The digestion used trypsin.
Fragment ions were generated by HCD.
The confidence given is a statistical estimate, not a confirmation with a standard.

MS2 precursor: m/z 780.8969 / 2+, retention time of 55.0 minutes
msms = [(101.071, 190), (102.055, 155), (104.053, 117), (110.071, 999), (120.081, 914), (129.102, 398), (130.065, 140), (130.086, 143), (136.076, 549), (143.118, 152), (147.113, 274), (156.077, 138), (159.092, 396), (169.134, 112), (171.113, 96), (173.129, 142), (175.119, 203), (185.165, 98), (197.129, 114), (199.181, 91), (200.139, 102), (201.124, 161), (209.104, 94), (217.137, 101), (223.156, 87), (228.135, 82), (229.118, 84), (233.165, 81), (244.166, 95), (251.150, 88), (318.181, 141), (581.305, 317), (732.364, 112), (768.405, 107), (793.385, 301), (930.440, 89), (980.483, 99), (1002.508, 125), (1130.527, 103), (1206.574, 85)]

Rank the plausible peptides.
{"GLFIEAHPDPEHAK": 0.99}

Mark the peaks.
  102.06 immonium E
  110.07 immonium H
  120.08 immonium F
  129.10 y1-H2O
  130.09 y1-NH3
  143.12 a2
  147.11 y1
  171.11 b2
  200.14 y2-H2O
  201.12 y2-NH3
  209.10 int AH
  318.18 b3
  581.31 y5
  768.41 b7
  793.39 y7
  930.44 y8
  980.48 b9
  1130.53 y10
  1206.57 b11

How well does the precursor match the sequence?
The error is +3.8 ppm relative to the theoretical m/z of 780.8939.